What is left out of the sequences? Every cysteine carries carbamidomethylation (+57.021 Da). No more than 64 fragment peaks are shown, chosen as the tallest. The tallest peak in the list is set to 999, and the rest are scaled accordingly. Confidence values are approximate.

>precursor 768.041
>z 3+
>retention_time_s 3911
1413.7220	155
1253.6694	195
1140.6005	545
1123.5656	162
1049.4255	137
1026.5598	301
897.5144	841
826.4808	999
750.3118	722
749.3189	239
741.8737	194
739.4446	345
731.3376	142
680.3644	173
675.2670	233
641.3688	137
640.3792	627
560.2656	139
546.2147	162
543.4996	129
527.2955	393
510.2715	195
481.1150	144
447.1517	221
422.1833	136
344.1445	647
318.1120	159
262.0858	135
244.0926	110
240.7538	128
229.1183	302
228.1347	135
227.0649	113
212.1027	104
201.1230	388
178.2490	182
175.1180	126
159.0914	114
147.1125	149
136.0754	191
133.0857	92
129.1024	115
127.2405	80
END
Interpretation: VEDMAELTCLNEASVLH(ox)NLK 70%
Annotation:
- 129.1024: y1-H2O
- 147.1125: y1
- 201.1230: a2
- 228.1347: int LN
- 229.1183: b2
- 244.0926: int NE
- 262.0858: int TC
- 318.1120: int DMA
- 344.1445: b3
- 447.1517: int EDMA
- 510.2715: y4-NH3
- 527.2955: y4
- 546.2147: b5
- 640.3792: y5
- 675.2670: b6
- 739.4446: y6
- 826.4808: y7
- 897.5144: y8
- 1026.5598: y9
- 1049.4255: b9
- 1123.5656: y10-NH3
- 1140.6005: y10
- 1253.6694: y11
- 1413.7220: y12

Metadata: Sample organism: Homo sapiens. Sample conditions: strain: PC-3; material: cells; extract: streptavidin pull-down of APEX-biotinylated proteins; silac mix: light empty-vector APEX control and heavy APEX-G3BP1. Proteins were cut into peptides with trypsin. Acquired on Orbitrap Fusion Lumos with HCD.